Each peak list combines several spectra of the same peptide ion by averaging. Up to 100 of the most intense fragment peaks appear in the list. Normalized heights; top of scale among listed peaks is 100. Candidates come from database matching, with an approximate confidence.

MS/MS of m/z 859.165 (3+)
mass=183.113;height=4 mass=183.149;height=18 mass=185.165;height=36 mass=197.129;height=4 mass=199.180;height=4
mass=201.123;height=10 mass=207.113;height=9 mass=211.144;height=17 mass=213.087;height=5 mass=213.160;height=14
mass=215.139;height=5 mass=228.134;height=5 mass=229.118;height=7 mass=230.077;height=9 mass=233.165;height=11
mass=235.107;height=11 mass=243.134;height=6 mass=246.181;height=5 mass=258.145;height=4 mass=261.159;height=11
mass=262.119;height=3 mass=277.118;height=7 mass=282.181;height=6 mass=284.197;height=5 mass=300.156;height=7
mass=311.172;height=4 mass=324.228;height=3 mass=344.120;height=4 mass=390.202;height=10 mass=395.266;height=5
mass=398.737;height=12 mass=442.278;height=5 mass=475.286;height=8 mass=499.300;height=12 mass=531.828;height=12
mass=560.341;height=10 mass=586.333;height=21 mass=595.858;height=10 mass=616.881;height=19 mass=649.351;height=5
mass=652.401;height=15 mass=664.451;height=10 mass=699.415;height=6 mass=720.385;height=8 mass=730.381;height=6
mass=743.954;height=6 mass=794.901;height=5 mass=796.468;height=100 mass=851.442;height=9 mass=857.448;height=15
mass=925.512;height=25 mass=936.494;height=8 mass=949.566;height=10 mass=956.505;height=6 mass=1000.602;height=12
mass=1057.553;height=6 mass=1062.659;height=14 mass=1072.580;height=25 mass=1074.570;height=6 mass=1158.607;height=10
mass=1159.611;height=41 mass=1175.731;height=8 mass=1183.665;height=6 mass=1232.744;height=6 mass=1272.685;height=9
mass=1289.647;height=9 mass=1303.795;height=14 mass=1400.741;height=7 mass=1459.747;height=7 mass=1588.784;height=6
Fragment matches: 442.278 [y4]; 499.300 [y5]; 586.333 [y6]; 699.415 [y7]; 796.468 [y8]; 398.737 [y8^2]; 925.512 [y9]; 1072.580 [y10]; 1159.611 [y11]; 1272.685 [y12]; 211.144 [b2]; 324.228 [b3]; 395.266 [b4]; 664.451 [b6]; 949.566 [b9]; 475.286 [b9^2]; 1062.659 [b10]; 531.828 [b10^2]; 1175.731 [b11]; 616.881 [b12^2]; 1303.795 [b13]; 652.401 [b13^2]; 183.149 [a2]; 183.113 [internal LS-18]; 201.123 [internal LS]; 207.113 [internal SF-28]; 235.107 [internal SF]; 258.145 [internal LSG]; 277.118 [internal FE]; 282.181 [internal PLA]; 284.197 [internal LIG]
Ranked matches:
#1 LPLALRPGMLIGALSFEPLSGPAVR (secure)
Chemical formula: C119H199N31O30S
Monoisotopic mass: 2574.4720 Da
Bonds covered: 17 of 24
Source protein: dCTP deaminase (dcd, P28248)
Residues: 145-169
Species: Escherichia coli
Residues whose order the peaks leave open: L1-P2, L5-R6, P7-M9, P22-R25

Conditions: The sample was sourced from Escherichia coli. Fragment ions were generated by HCD.